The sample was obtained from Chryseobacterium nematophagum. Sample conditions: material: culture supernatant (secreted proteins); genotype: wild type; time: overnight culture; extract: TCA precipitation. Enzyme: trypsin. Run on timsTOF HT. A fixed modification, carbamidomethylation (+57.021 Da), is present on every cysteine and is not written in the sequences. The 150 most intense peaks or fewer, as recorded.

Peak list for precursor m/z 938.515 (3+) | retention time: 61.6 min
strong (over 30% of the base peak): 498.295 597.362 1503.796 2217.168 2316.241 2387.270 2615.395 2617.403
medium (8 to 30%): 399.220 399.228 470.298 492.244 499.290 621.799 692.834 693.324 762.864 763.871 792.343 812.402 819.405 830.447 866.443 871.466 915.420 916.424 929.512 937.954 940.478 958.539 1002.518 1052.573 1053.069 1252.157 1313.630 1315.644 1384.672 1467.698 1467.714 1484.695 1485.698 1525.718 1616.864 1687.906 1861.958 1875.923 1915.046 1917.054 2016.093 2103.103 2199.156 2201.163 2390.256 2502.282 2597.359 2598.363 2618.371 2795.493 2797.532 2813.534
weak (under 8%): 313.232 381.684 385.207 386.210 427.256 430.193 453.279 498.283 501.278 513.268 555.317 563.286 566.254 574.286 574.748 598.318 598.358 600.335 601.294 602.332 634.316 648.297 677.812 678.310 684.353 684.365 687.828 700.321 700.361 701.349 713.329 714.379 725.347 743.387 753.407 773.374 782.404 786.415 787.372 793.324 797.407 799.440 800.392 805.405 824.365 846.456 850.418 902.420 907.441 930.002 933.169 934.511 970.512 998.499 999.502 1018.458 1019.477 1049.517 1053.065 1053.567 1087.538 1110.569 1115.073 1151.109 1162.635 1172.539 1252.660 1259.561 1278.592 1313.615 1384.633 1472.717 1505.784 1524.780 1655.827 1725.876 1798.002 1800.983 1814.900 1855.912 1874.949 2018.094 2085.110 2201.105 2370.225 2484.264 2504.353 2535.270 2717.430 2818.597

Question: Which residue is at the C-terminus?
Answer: The residue is lysine (K).

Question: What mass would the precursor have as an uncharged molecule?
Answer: 2812.523 Da, i.e. (m/z − 1.00728) × 3.

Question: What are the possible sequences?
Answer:
1) VVLDAVNSTGGIAIPMLLDKLGCETVK (99%)

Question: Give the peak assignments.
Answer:
427.256,b4+
470.298,a5+
498.295,b5+
597.362,b6+
693.324,y6+
743.387,y13-H2O++
929.512,y17++
934.511,y8+
1049.517,y9+
1052.573,b21-NH3++
1053.069,b21-NH3++ isotope
1053.567,b21-NH3++ 2nd isotope
1162.635,y10+
1503.796,y13+
1616.864,y14+
1687.906,y15+
1800.983,y16+
1915.046,y18+
2016.093,y19+
2085.110,y20-H2O+
2103.103,y20+
2199.156,y21-H2O+
2217.168,y21+
2316.241,y22+
2370.225,y23-NH3+
2387.270,y23+
2484.264,y24-H2O+
2502.282,y24+
2597.359,y25-H2O+
2598.363,y25-NH3+
2615.395,y25+
2813.534,prec+

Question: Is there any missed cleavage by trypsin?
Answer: 1, on the C-terminal side of K20.

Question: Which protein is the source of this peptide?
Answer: Phosphoglucosamine mutase (glmM, A0A3M7TDI4), residues 185 to 211.

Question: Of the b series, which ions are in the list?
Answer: b4, b5 and b6.